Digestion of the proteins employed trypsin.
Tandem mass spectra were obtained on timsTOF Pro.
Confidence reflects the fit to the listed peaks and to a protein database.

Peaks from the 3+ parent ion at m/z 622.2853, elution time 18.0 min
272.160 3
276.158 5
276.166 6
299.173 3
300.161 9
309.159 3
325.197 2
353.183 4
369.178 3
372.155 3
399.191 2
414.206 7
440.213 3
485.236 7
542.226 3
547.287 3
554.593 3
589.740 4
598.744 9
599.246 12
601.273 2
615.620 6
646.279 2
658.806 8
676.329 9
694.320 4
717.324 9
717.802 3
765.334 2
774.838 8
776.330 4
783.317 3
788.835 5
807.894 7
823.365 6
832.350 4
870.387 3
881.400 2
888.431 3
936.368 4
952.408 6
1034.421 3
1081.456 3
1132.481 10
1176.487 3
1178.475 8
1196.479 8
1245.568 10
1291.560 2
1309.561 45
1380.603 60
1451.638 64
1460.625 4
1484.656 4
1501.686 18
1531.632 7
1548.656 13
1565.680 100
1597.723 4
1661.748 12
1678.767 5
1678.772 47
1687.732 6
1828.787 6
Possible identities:
1. DALNAALDEEM(ox)ERDEK, almost certain
Modifications: oxidation on M11
Monoisotopic mass: 1863.8156 Da
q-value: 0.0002
Observed mass: 1863.834 Da
Order not shown by the fragments: D1-A2, R13-D14, E15-K16
Fragment ions:
* 272.160 = a3
* 276.158 = y2
* 299.173 = int. ALN
* 485.236 = b5
* 547.287 = y4
* 589.740 = y9-H2O++
* 598.744 = y9++
* 599.246 = y9++ isotope
* 646.279 = y10-H2O++
* 676.329 = y5
* 717.324 = y12-H2O++
* 774.838 = y13-NH3++
* 823.365 = y6
* 952.408 = y7
* 1081.456 = y8
* 1132.481 = y9-CH4SO
* 1178.475 = y9-H2O
* 1196.479 = y9
* 1245.568 = y10-CH4SO
* 1291.560 = y10-H2O
* 1309.561 = y10
* 1380.603 = y11
* 1451.638 = y12
* 1501.686 = y13-CH4SO
* 1548.656 = y13-NH3
* 1565.680 = y13
* 1661.748 = y14-NH3
* 1678.767 = y14